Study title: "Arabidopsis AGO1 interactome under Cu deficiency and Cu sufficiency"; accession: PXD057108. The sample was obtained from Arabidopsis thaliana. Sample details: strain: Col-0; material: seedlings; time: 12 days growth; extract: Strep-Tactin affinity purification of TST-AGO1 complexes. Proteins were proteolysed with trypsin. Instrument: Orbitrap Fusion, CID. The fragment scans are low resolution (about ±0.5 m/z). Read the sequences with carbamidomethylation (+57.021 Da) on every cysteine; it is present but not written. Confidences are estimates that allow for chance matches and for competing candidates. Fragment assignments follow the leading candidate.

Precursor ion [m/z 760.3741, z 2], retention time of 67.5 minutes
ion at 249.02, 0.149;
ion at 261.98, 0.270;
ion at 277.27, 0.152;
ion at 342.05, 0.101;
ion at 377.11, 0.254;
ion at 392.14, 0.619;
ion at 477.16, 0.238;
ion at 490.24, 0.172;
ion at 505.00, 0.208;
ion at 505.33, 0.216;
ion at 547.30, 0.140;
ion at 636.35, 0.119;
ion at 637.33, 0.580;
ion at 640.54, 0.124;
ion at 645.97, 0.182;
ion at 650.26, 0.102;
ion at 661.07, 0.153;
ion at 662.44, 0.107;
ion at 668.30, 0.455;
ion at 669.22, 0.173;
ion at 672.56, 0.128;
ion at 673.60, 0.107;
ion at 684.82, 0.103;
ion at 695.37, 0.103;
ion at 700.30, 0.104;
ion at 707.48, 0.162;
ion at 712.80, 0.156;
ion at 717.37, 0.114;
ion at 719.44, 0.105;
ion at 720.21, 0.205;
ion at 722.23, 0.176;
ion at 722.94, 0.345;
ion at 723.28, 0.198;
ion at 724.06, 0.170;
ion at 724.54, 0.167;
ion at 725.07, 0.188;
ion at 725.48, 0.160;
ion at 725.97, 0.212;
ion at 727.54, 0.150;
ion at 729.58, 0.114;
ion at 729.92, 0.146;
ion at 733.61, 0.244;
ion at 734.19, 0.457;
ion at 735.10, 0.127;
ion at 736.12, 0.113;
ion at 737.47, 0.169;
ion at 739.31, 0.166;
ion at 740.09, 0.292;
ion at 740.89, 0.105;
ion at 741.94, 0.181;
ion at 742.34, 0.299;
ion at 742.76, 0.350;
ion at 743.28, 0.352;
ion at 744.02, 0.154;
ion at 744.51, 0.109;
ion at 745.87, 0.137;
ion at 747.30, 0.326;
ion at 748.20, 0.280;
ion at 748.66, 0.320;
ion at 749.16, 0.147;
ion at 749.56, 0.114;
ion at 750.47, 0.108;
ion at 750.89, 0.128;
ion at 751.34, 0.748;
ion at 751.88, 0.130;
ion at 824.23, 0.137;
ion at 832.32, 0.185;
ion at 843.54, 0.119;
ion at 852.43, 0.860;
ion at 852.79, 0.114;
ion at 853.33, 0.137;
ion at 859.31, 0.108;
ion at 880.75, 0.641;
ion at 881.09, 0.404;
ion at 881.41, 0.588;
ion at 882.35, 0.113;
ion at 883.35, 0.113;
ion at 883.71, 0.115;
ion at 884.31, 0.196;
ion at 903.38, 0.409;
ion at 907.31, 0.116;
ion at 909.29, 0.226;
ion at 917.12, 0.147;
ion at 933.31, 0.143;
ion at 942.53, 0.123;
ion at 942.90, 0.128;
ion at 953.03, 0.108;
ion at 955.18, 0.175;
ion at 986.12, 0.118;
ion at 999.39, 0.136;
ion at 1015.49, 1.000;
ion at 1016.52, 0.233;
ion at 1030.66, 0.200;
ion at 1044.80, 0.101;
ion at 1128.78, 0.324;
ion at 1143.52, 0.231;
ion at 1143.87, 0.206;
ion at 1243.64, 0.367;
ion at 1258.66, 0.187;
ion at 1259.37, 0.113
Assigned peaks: 377.11 -> y(3), 490.24 -> y(4), 637.33 -> y(5), 852.43 -> y(7), 1015.49 -> y(8), 1243.64 -> y(10), 277.27 -> b(2), 392.14 -> b(3), 505.33 -> b(4), 668.30 -> b(5), 1143.52 -> b(9), 1258.66 -> b(10), 650.26 -> b(5)-18, 751.34 -> prec-18^2+, 669.22 -> b(5) M+1, 1016.52 -> y(8) M+1
Candidates, best first:
- LYDIYSQFLDSR | 99%
Modified residues: none; Monoisotopic mass: 1518.7355 Da; Mass error: -1.2 ppm